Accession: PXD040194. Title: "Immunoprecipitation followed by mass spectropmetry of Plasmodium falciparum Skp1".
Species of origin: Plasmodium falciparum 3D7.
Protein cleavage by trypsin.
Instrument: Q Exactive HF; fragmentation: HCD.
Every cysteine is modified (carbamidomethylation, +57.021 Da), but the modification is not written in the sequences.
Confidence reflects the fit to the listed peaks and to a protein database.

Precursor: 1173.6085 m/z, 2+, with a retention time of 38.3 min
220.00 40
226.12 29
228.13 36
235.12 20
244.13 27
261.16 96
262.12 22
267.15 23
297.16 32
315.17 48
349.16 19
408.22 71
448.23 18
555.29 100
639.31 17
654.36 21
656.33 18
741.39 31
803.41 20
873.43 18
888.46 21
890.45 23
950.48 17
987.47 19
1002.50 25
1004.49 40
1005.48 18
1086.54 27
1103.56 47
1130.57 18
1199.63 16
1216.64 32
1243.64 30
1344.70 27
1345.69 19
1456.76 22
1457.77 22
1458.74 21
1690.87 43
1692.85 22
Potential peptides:
* LNSLNNPHNVLQNFSVFFNK: very high, 99%
Elemental formula: C107H160N30O30
Mass error: +4.6 ppm
Matched intensity: 86%
Neutral mass: 2345.202 Da
Order not fixed by the main ion series: L1-N2, L4-N6, P7-H8, N19-K20
Peak assignments:
m/z 228.13: b2
m/z 235.12: int PH
m/z 244.13: y2-NH3
m/z 261.16: y2
m/z 262.12: int NF
m/z 297.16: b3-H2O
m/z 315.17: b3
m/z 408.22: y3
m/z 448.23: int PHNV
m/z 555.29: y4
m/z 639.31: b6-NH3
m/z 654.36: y5
m/z 656.33: b6
m/z 741.39: y6
m/z 803.41: b14++
m/z 873.43: b8-NH3
m/z 888.46: y7
m/z 890.45: b8
m/z 987.47: b9-NH3
m/z 1002.50: y8
m/z 1004.49: b9
m/z 1086.54: b10-NH3
m/z 1103.56: b10
m/z 1130.57: y9
m/z 1199.63: b11-NH3
m/z 1216.64: b11
m/z 1243.64: y10
m/z 1344.70: b12
m/z 1456.76: y12
m/z 1457.77: y12 iso1
m/z 1458.74: b13
m/z 1690.87: y14
m/z 1692.85: b15